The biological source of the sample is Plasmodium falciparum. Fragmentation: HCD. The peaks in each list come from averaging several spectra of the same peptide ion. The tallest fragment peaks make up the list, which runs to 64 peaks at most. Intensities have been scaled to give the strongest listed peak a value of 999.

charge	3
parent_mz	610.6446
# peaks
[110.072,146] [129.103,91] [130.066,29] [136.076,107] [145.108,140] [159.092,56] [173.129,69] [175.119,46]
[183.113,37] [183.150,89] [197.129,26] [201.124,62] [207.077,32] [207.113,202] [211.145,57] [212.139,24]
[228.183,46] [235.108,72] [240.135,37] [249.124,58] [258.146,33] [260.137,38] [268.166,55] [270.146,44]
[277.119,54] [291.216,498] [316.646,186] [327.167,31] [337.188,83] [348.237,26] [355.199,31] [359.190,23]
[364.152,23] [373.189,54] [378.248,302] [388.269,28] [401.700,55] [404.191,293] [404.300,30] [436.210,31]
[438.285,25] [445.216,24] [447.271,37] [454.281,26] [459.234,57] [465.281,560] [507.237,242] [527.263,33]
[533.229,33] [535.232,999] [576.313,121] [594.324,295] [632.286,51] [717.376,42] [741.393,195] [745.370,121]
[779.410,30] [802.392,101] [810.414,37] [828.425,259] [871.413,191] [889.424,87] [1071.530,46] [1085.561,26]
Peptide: (+144.10)-DSGMPLGSLSFESSK(+144.10)
Assignment confidence: very strong, 99%
Theoretical neutral mass: 1828.9120 Da
Peak identities:
- y1+, 291.216
- y2+, 378.248
- y3+, 465.281
- y4+, 594.324
- y5+, 741.393
- y6+, 828.425
- y9+, 1085.561
- b1+, 260.137
- b3+, 404.191
- b4+, 535.232
- b5+, 632.286
- b6+, 745.370
- b7+, 802.392
- b8+, 889.424
- y3-H2O+, 447.271
- y4-H2O+, 576.313
- y6-H2O+, 810.414
- b8-H2O+, 871.413
- b10-H2O+, 1071.530
- a4+, 507.237
- a6+, 717.376
- SL-CO internal, 173.129
- SL-H2O internal, 183.113
- PL-CO internal, 183.150
- SL internal, 201.124
- SF-CO internal, 207.113
- PL internal, 211.145
- SF internal, 235.108
- LGS-H2O internal, 240.135
- FE-CO internal, 249.124
- LGS internal, 258.146
- PLG internal, 268.166
- FE internal, 277.119
- PLGS internal, 355.199
- SFE internal, 364.152
- tag ion, 145.108